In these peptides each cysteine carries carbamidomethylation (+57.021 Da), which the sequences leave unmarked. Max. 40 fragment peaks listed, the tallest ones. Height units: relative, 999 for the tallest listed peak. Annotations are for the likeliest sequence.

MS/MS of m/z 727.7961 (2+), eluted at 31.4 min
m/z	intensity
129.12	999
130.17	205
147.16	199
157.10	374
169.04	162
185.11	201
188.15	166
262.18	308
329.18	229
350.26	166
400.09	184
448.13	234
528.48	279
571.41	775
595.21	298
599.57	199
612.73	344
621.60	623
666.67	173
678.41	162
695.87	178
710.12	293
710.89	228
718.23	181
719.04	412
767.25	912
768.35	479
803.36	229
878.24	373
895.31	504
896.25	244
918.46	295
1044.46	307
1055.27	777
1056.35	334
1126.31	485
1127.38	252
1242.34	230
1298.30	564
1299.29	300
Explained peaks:
m/z 147.16: y1 +K
m/z 262.18: y2 +D
m/z 448.13: y4 +DA
m/z 595.21: y5 +F
m/z 710.12: y6 +D
m/z 767.25: y7 +G
m/z 895.31: y8 +Q
m/z 1055.27: y9 +C
m/z 528.48: y9++
m/z 1126.31: y10 +A
m/z 621.60: y11++ +D
m/z 1298.30: y12 +G
m/z 157.10: b2 +GV
m/z 329.18: b4 +GD
m/z 400.09: b5 +A
m/z 129.12: a2
m/z 719.04: precursor-H2O++
m/z 768.35: y7 isotope
m/z 896.25: y8 isotope
m/z 1056.35: y9 isotope
m/z 1127.38: y10 isotope
m/z 1299.29: y12 isotope
Peptide matches:
#1 GVGDACQGDFDADK | firm
PTMs: only the fixed ones; Chemical formula: C58H87N17O25S; Monoisotopic mass: 1453.5780 Da; Mass error: -0.2 ppm; Backbone bonds with an ion: 11 of 13; Source protein: Cartilage oligomeric matrix protein (COMP, A0A8D2BJ94); Residues: 498-511; Taxon: Sus scrofa; Termini: one end was not made by the enzyme; Order taken from the database: G1-V2, D11-A12

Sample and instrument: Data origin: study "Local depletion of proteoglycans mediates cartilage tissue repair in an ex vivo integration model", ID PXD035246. Source species: Sus scrofa domesticus. Explants homogenized in Tris with inhibitors, reduced with DTT, alkylated with iodoacetamide, GuHCl resuspension, trypsin digestion, C18 SPE; nanoLC on 50 cm EASY-Spray C18, 60 min gradient, Orbitrap Fusion Lumos DDA with CID ion-trap MS2. Sample conditions: material: articular cartilage explant; medium: SILAC DMEM with 10% dialyzed FBS, heavy arginine and lysine. The protease used was trypsin. Instrument: Orbitrap Fusion Lumos (fragmentation by HCD). Low-resolution MS/MS; allow 0.5 m/z on fragment masses.